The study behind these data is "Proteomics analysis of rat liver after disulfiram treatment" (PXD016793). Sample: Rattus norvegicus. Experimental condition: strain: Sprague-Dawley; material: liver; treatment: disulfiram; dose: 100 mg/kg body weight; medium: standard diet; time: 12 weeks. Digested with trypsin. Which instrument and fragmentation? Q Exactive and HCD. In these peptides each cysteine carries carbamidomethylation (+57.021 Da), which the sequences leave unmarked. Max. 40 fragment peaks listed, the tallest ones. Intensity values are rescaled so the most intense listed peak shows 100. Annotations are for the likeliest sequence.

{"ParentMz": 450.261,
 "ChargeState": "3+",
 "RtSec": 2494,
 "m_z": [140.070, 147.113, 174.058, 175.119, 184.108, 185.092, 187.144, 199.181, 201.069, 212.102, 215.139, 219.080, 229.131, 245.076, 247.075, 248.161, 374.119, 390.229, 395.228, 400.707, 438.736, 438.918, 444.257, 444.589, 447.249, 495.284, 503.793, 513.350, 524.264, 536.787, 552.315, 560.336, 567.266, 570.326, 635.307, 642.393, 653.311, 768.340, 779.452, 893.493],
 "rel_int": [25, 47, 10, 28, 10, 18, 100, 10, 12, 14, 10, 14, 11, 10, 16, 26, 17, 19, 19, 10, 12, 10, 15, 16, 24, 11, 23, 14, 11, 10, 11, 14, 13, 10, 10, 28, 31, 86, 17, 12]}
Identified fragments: y1 +K (147.113), y4 +RPI (513.350), y5 +E (642.393), y6 +H (779.452), y6++ (390.229), y7 +N (893.493), y7++ (447.249), y8++ +L (503.793), y9++ +L (560.336), b5 (570.326), y7-NH3++ (438.736), y8-NH3++ (495.284), b2-H2O (212.102), b5-H2O (552.315), precursor-H2O+++ (444.257), precursor-NH3+++ (444.589)
Call: QTLLNHERPIK
Match confidence: high, 99%
Close rivals: none
Intensity explained: 36% | Bonds covered: 7 of 10